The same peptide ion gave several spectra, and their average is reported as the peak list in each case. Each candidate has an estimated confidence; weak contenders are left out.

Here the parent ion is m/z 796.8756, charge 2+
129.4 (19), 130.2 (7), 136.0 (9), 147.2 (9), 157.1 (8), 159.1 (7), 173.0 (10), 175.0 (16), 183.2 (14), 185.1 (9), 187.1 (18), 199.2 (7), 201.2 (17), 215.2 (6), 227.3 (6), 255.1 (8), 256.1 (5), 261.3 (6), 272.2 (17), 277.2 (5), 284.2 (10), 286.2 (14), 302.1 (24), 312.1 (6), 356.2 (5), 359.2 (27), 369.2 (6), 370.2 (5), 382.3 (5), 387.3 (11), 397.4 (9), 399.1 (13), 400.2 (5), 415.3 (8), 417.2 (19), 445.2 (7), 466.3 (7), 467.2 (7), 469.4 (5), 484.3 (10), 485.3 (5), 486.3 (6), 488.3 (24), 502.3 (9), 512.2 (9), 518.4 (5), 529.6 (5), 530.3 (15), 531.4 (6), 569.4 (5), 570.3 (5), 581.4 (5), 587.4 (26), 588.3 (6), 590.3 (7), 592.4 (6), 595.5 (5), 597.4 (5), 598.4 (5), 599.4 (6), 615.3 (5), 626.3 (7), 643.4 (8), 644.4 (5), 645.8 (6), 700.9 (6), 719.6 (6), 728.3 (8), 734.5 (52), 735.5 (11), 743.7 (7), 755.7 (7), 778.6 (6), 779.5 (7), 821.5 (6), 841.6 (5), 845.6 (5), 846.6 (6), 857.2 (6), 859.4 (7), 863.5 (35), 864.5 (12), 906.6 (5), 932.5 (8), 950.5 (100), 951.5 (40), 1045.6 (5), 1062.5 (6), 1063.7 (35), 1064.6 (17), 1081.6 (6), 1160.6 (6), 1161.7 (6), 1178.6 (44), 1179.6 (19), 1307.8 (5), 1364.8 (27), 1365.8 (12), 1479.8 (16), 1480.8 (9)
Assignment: IN[Deamidated]GEDLSEFVESPR
Confidence: 0.99
Next best: none found
PTMs: deamidation on N2
Formula: C68H105N17O27
Theoretical neutral mass: 1591.7366 Da
Matched intensity: 61%
Bond coverage: 12 of 13
Residues the ladder does not order: P13-R14
Fragment assignments:
m/z 272.2: y(2) +PR
m/z 359.2: y(3) +S
m/z 488.3: y(4) +E
m/z 587.4: y(5) +V
m/z 734.5: y(6) +F
m/z 863.5: y(7) +E
m/z 950.5: y(8) +S
m/z 1063.7: y(9) +L
m/z 1178.6: y(10) +D
m/z 1307.8: y(11) +E
m/z 1364.8: y(12) +G
m/z 1479.8: y(13) +N[Deamidated]
m/z 286.2: b(3) +IN[Deamidated]G
m/z 415.3: b(4) +E
m/z 530.3: b(5) +D
m/z 643.4: b(6) +L
m/z 859.4: b(8) +SE
m/z 157.1: y(1)-18
m/z 255.1: y(2)-17
m/z 569.4: y(5)-18
m/z 570.3: y(5)-17
m/z 845.6: y(7)-18
m/z 932.5: y(8)-18
m/z 1045.6: y(9)-18
m/z 1160.6: y(10)-18
m/z 397.4: b(4)-18
m/z 512.2: b(5)-18
m/z 626.3: b(6)-17
m/z 201.2: a(2)
m/z 387.3: a(4)
m/z 502.3: a(5)
m/z 615.3: a(6)
m/z 531.4: b(5) 13C
m/z 588.3: y(5) 13C
m/z 735.5: y(6) 13C
m/z 864.5: y(7) 13C
m/z 951.5: y(8) 13C
m/z 1064.6: y(9) 13C
m/z 1179.6: y(10) 13C
m/z 1365.8: y(12) 13C
m/z 1480.8: y(13) 13C

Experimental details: Species: Zea mays. Precursors were fragmented using HCD. Fragments were measured at unit resolution, so match them within 0.5 m/z.